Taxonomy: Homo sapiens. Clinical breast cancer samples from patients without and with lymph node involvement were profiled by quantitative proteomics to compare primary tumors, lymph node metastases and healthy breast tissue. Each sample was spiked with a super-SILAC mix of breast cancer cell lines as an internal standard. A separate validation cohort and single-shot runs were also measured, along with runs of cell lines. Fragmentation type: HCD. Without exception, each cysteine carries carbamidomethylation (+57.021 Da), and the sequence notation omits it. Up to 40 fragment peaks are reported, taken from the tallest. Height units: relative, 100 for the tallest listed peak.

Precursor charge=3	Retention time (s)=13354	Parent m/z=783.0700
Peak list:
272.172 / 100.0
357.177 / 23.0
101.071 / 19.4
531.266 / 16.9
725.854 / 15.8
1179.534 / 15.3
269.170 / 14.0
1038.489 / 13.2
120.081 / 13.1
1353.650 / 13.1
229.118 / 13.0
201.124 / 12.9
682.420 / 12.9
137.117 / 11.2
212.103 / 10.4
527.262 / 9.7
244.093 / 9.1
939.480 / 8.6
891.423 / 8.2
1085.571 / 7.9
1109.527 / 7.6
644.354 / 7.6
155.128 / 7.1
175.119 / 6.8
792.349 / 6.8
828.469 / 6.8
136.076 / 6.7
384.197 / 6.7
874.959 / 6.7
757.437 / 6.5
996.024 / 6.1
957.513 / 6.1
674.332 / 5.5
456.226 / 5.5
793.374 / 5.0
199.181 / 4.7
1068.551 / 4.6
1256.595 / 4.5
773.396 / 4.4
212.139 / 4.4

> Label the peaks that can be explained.
120.081 immonium F, 175.119 y1, 201.124 a2, 212.103 internal-GGP, 229.118 b2, 272.172 y2, 725.854 y12++, 792.349 y6, 891.423 y7, 1038.489 y8, 1109.527 y9, 1256.595 y10, 1353.650 y11

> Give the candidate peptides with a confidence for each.
DLKNRRGGPPFAFVEFEDPR - very high

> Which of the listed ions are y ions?
y1, y2, y6, y7, y8, y9, y10, y11 and y12.

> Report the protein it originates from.
Serine/arginine-rich splicing factor 1 (SRSF1, Q07955), residues 46 to 65.

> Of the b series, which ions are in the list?
b2.